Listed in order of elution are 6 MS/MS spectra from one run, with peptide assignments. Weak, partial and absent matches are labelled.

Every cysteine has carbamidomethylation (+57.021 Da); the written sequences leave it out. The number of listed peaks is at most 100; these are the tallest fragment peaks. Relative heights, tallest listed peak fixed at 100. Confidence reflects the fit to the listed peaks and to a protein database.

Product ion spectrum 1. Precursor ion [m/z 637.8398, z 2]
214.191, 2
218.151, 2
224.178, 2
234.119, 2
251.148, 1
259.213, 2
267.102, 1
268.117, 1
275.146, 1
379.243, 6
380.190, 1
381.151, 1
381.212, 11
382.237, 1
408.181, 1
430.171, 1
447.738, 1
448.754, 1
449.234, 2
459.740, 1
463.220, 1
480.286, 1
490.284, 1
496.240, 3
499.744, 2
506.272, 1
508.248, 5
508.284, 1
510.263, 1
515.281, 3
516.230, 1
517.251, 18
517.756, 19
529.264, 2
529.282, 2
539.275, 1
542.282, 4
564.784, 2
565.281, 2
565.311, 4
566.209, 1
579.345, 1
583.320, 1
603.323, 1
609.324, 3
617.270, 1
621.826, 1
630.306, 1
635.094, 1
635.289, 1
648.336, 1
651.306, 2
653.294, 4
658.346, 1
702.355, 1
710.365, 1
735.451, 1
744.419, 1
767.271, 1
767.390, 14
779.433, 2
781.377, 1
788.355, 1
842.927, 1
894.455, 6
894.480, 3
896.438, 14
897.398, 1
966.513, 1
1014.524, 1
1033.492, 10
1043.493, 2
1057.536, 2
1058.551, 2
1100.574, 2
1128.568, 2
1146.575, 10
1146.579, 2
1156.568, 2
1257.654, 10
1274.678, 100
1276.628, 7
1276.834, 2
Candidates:
1) KLHEGTLDYAK	0.99
Modifications: none
Monoisotopic mass: 1273.6667 Da
Matched intensity: 70%
Bonds covered: 10 of 10
Explained peaks: y2+ = 218.151, y3+ = 381.212, y4+ = 496.240, y5+ = 609.324, y6+ = 710.365, y7+ = 767.390, y8+ = 896.438, y9+ = 1033.492, y9++ = 517.251, y10+ = 1146.579, b3+ = 379.243, b4+ = 508.284, b5+ = 565.311, b7+ = 779.433, b8+ = 894.480, b8++ = 447.738, b9+ = 1057.536, b9++ = 529.264, b10+ = 1128.568, b10++ = 564.784, y9-H2O++ = 508.248, y10-NH3++ = 565.281, b2-H2O+ = 224.178, b4-H2O+ = 490.284, b6-H2O+ = 648.336, a2+ = 214.191, a10+ = 1100.574, p+ = 1274.678, internal-LHE = 380.190, internal-LDYA = 463.220, y9++ 13C = 517.756

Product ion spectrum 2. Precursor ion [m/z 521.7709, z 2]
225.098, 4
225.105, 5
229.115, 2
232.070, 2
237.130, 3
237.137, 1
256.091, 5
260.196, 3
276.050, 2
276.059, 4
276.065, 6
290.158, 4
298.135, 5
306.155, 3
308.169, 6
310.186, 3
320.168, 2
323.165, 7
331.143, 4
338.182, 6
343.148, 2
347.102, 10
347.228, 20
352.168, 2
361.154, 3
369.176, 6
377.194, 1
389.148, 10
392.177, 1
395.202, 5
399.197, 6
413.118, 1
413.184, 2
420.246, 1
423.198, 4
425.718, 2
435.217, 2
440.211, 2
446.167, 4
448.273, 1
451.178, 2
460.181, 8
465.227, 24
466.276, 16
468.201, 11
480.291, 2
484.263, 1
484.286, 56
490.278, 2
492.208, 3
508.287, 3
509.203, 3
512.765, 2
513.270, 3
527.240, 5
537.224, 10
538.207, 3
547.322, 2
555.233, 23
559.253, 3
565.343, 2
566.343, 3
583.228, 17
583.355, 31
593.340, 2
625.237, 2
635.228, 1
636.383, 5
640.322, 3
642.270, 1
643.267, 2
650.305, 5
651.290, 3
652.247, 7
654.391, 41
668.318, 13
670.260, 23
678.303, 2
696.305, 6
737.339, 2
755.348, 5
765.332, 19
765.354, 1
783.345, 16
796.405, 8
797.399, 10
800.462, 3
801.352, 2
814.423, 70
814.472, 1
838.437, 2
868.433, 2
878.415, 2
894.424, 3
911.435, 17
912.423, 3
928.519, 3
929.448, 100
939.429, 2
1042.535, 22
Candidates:
1) IDCAVHSLK	0.99
Modifications: only the fixed ones
Monoisotopic mass: 1041.5277 Da
Matched intensity: 72%
Bonds covered: 7 of 8
Explained peaks: y2+ = 260.196, y3+ = 347.228, y4+ = 484.286, y5+ = 583.355, y6+ = 654.391, y7+ = 814.423, y8+ = 929.448, y8++ = 465.227, b2+ = 229.115, b3+ = 389.148, b4+ = 460.181, b5+ = 559.253, b6+ = 696.305, b7+ = 783.345, b7++ = 392.177, y4-H2O+ = 466.276, y5-H2O+ = 565.343, y6-H2O+ = 636.383, y7-H2O+ = 796.405, y7-NH3+ = 797.399, y7-NH3++ = 399.197, y8-H2O+ = 911.435, y8-NH3+ = 912.423, b6-H2O+ = 678.303, b7-H2O+ = 765.332, b8-H2O+ = 878.415, a3+ = 361.154, a6+ = 668.318, a7+ = 755.348, p-H2O++ = 512.765, p+ = 1042.535, internal-HS = 225.098, internal-DC = 276.065, internal-AVH = 308.169, internal-CAV = 331.143, internal-HSL = 338.182, internal-DCA = 347.102, internal-AVHS = 395.202, internal-DCAV = 446.167, internal-CAVH = 468.201

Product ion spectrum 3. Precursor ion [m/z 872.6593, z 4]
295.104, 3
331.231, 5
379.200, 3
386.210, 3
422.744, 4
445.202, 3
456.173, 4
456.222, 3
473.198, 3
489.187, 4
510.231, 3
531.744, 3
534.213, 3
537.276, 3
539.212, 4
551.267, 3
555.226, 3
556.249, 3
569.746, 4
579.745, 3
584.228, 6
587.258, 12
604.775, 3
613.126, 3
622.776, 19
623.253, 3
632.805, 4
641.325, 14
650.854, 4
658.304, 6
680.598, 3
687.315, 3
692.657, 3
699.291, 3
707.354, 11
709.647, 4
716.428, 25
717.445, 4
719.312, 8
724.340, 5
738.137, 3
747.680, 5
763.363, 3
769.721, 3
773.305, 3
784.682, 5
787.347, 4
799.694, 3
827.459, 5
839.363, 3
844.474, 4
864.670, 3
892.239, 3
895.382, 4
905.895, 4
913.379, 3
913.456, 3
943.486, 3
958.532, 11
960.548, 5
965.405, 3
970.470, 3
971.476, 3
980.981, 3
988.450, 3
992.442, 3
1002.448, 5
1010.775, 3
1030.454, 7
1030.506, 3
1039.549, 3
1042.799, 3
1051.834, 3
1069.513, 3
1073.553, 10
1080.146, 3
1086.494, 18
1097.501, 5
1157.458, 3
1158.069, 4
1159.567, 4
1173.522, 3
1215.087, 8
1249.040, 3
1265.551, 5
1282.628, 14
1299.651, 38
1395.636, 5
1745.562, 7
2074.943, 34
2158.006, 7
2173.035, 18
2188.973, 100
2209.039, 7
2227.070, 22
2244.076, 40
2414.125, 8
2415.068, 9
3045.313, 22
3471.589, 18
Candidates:
1) DGEGQKTAGTNNAANTDRTTANPEDNQSNAILAK	0.90
Modifications: none
Monoisotopic mass: 3486.6207 Da
Matched intensity: 63%
Bonds covered: 13 of 33
Explained peaks: y3+ = 331.231, y7+ = 716.428, y8+ = 844.474, y8++ = 422.744, y9+ = 958.532, y10+ = 1073.553, y10++ = 537.276, y12+ = 1299.651, y13++ = 707.354, y20+ = 2173.035, y21+ = 2244.076, y22++ = 1158.069, y23++ = 1215.087, b8+ = 787.347, b12+ = 1173.522, b12++ = 587.258, b13++ = 622.776, b14++ = 658.304, b20++ = 1002.448, b21+ = 2074.943, b22+ = 2188.973, b24+ = 2415.068, b25++ = 1265.551, y8-NH3+ = 827.459, y12-NH3+ = 1282.628, y12-H2O++ = 641.325, y17-NH3++ = 913.456, y18-H2O++ = 970.470, y21-NH3+ = 2227.070, b7-NH3+ = 699.291, b22-NH3++ = 1086.494, internal-NPED = 456.173, internal-PEDNQ = 584.228

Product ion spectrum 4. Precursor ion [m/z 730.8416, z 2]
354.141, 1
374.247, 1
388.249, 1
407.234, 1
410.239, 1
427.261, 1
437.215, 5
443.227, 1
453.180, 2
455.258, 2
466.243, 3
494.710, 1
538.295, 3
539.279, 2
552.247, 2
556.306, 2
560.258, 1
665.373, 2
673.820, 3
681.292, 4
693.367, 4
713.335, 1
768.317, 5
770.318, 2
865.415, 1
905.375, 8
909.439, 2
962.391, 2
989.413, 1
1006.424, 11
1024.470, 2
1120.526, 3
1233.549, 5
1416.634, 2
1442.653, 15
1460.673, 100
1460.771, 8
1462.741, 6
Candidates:
1) GGLNLTHSEDFDR	0.99
Modifications: none
Monoisotopic mass: 1459.6692 Da
Matched intensity: 77%
Bonds covered: 9 of 12
Explained peaks: y3+ = 437.215, y4+ = 552.247, y5+ = 681.292, y6+ = 768.317, y7+ = 905.375, y8+ = 1006.424, y9++ = 560.258, y10+ = 1233.549, y11++ = 673.820, b5+ = 455.258, b6+ = 556.306, b7+ = 693.367, b9+ = 909.439, b10+ = 1024.470, y8-H2O++ = 494.710, b6-H2O+ = 538.295, b6-NH3+ = 539.279, a7+ = 665.373, p+ = 1460.673, internal-HSE = 354.141, internal-NLTH = 466.243

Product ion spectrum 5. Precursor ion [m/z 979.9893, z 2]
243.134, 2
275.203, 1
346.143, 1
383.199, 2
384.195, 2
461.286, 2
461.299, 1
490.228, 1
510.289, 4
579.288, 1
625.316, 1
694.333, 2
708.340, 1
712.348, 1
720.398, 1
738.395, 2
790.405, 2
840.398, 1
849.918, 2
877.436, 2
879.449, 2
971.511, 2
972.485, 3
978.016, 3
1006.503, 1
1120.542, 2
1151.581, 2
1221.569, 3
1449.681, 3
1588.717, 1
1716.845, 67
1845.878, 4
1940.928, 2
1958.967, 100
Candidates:
1) IEPGIDITDQSEAEWKK	0.99
Modifications: none
Monoisotopic mass: 1957.9633 Da
Matched intensity: 86%
Bonds covered: 9 of 16
Explained peaks: y2+ = 275.203, y3+ = 461.286, y6+ = 790.405, y7+ = 877.436, y10+ = 1221.569, y12+ = 1449.681, y15+ = 1716.845, y16+ = 1845.878, b2+ = 243.134, b5+ = 510.289, b6+ = 625.316, b7+ = 738.395, y15-H2O++ = 849.918, p+ = 1958.967

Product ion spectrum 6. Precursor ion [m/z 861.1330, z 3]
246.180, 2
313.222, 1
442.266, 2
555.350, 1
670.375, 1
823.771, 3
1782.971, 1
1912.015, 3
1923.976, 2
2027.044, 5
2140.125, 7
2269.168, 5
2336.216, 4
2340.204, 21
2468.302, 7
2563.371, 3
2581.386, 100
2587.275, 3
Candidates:
1) IKAELDEAQQLREEAQALLADVK	0.75
2) IKAELDEAQQLREEAQGLLAEVK	0.15
Explained peaks, taking the likeliest candidate: y2+ = 246.180, y16+ = 1782.971, y17+ = 1912.015, y18+ = 2027.044, y19+ = 2140.125, y20+ = 2269.168, y21+ = 2340.204, y22+ = 2468.302, b3+ = 313.222, b4+ = 442.266, b5+ = 555.350, b6+ = 670.375, b17+ = 1923.976, b21+ = 2336.216, p+ = 2581.386

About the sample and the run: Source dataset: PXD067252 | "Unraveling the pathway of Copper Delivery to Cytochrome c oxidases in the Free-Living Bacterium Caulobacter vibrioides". Origin (species): Caulobacter vibrioides NA1000. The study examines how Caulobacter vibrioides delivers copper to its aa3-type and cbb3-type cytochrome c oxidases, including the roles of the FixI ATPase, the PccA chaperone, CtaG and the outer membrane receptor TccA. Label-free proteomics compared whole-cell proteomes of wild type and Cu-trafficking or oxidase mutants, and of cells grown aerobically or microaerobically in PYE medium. The sample: strain: NA1000; material: whole cells. The protease here was trypsin. Instrument = timsTOF Pro.